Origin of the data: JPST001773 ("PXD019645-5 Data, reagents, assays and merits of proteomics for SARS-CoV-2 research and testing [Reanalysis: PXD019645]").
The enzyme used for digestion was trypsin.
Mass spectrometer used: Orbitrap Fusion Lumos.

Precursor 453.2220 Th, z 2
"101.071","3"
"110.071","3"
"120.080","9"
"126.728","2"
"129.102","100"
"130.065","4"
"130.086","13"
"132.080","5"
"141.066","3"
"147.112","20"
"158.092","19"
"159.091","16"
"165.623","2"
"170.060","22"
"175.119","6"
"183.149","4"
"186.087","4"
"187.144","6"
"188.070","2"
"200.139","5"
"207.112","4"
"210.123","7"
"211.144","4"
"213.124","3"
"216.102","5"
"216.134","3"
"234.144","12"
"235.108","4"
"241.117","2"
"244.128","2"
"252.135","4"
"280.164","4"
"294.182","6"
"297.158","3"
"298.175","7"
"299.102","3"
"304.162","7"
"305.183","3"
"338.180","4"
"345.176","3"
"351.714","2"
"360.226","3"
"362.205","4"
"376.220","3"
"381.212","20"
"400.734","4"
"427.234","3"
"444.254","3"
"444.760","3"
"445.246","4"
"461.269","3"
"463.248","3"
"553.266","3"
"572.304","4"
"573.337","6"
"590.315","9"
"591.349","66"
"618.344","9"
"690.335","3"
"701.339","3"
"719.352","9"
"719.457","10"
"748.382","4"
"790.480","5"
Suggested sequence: WEEVQSK - high, 99%
Modifications: none | Molecular formula: C40H60N10O14 | Calculated monoisotopic mass: 904.4290 Da | Precursor error: +0.4 ppm | Bonds covered: 6 of 6 | Precursor neutral mass: 904.429 Da
Annotation: immonium Q 101.07, y1-18 129.10, y1-17 130.09, y1 147.11, immonium W 159.09, y2-18 216.13, y2 234.14, y3-17 345.18, y3 362.21, y4 461.27, y5-18 572.30, y5 590.32, y6-18 701.34, y6 719.35